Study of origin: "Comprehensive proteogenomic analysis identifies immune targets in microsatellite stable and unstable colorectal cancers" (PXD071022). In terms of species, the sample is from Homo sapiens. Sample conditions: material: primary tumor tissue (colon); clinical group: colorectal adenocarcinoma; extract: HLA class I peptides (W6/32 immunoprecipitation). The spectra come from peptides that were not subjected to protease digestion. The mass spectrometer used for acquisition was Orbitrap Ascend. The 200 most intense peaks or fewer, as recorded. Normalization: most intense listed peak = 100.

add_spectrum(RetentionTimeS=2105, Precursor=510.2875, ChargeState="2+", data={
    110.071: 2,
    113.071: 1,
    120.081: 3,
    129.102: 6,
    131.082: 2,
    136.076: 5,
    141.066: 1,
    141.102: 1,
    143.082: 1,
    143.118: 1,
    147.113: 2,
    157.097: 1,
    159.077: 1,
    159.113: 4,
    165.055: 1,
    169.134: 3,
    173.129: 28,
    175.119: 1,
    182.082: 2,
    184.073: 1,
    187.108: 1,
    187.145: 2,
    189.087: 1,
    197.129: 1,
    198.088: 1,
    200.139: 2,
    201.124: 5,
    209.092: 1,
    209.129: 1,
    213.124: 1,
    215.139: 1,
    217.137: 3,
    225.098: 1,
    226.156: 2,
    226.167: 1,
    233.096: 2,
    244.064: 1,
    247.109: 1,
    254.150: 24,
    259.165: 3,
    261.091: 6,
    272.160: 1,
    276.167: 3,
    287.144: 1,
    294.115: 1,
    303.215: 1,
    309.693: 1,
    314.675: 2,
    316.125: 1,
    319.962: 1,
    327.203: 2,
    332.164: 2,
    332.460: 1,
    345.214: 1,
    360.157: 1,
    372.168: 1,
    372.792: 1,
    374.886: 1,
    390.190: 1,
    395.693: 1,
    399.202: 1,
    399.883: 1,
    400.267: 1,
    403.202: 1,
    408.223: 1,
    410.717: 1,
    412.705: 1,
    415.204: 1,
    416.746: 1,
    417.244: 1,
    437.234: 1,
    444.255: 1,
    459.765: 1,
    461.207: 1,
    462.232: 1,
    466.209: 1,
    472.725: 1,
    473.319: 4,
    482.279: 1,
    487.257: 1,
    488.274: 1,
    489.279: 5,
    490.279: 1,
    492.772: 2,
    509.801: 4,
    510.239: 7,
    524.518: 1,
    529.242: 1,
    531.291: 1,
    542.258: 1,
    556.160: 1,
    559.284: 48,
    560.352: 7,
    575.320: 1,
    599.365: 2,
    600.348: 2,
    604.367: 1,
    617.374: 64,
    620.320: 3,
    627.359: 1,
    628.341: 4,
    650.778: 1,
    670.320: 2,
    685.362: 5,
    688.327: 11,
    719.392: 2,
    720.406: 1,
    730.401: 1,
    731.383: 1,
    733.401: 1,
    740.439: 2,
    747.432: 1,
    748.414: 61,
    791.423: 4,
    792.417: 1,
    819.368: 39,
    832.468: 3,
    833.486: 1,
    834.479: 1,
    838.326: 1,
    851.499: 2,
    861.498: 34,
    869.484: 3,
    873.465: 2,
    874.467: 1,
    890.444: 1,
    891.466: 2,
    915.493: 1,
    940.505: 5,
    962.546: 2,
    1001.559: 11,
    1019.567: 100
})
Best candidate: GTLMGSGLRK (99%)
Modifications: none | Molecular formula: C42H78N14O13S | Monoisotopic mass: 1018.5593 Da | Precursor error: +1.1 ppm | Intensity explained: 52% | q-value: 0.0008 | From protein: Mitochondrial potassium channel ATP-binding subunit (ABCB8, Q9NUT2) | Location: 309-318 | Protein's organism: Homo sapiens | Observed mass: 1018.560 Da
Matched peaks: 129.102 [y1-H2O]; 131.082 [a2]; 141.066 [b2-H2O]; 147.113 [y1]; 159.077 [b2]; 254.150 [b3-H2O]; 272.160 [b3]; 303.215 [y2]; 403.202 [b4]; 437.234 [b9(2+)]; 473.319 [y4]; 529.242 [b6-H2O]; 560.352 [y5]; 599.365 [y6-H2O]; 600.348 [y6-NH3]; 617.374 [y6]; 730.401 [y7-H2O]; 731.383 [y7-NH3]; 748.414 [y7]; 861.498 [y8]; 873.465 [b9]; 874.467 [b9 iso1]; 962.546 [y9]; 1019.567 [p]
Likely co-fragmented peptide: SIMEPGETR (2+), giving 175.119 [y1]; 201.124 [b2]; 276.167 [y2]; 332.164 [b3]; 461.207 [b4]; 462.232 [y4]; 559.284 [y5]; 688.327 [y6]; 819.368 [y7]